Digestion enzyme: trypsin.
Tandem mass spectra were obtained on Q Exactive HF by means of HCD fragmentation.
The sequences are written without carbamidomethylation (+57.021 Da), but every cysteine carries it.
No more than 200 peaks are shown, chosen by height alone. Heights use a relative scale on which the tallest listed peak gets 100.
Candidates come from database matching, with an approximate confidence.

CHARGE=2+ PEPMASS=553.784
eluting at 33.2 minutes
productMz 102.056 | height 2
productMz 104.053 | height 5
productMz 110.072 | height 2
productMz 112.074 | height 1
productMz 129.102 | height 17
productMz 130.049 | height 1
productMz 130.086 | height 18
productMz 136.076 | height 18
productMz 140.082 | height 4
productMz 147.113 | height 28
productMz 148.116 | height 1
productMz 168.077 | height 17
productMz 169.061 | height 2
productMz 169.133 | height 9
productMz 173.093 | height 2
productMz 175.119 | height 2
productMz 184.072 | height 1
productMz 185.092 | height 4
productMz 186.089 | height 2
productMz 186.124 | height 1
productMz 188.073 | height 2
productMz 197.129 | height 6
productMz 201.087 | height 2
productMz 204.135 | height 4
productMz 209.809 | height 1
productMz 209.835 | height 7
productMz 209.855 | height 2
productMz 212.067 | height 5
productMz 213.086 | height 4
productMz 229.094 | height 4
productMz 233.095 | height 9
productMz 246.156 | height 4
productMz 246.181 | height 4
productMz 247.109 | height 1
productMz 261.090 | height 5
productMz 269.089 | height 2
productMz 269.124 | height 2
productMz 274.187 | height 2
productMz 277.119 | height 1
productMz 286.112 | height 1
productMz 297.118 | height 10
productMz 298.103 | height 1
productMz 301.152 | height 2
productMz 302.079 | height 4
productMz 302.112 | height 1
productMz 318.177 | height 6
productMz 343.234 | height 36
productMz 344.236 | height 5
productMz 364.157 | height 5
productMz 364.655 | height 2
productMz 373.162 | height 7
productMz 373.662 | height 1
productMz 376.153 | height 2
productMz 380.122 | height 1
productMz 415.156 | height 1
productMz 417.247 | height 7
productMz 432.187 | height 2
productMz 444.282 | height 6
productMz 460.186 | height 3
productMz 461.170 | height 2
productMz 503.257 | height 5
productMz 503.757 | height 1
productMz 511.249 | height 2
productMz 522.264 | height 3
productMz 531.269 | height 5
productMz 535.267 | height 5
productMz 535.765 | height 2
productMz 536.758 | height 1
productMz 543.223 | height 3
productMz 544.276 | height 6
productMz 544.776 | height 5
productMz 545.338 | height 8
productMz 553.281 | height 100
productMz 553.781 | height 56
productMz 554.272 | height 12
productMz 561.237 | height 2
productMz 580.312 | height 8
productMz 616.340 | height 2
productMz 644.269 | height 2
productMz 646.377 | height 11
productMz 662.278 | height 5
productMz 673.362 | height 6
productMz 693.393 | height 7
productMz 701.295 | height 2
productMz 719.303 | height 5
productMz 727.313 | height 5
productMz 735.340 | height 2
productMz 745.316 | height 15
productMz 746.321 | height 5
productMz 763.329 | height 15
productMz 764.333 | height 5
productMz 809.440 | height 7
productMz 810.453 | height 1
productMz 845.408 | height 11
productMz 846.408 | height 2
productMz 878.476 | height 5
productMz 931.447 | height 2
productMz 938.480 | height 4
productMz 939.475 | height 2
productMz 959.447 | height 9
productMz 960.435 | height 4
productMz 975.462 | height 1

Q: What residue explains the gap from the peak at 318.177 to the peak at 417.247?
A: Observed difference: 99.070. Matching residue: valine (V). Residue mass: 99.068.

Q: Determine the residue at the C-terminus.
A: K = lysine.

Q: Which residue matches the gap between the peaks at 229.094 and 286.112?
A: Measured gap 57.018 versus residue mass 57.021: a match to glycine (G).

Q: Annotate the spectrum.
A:
147.113  y1
204.135  y2
318.177  y3
417.247  y4
580.312  y5
693.393  y6
878.476  y8
229.094  b2
286.112  b3
129.102  y1-H2O
130.086  y1-NH3
186.124  y2-H2O
301.152  y3-NH3
212.067  b2-NH3
269.089  b3-NH3
553.781  prec^2+
136.076  Y immonium
148.116  y1 isotope

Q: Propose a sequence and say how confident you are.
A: NNGQLYVNGK [99%]
Likely interfering peptide: MEGDGIQEAR (2+), giving y1 175.119, y2 246.156, b2 261.090, y4 503.257, y5 616.340, y6 673.362, y8 845.408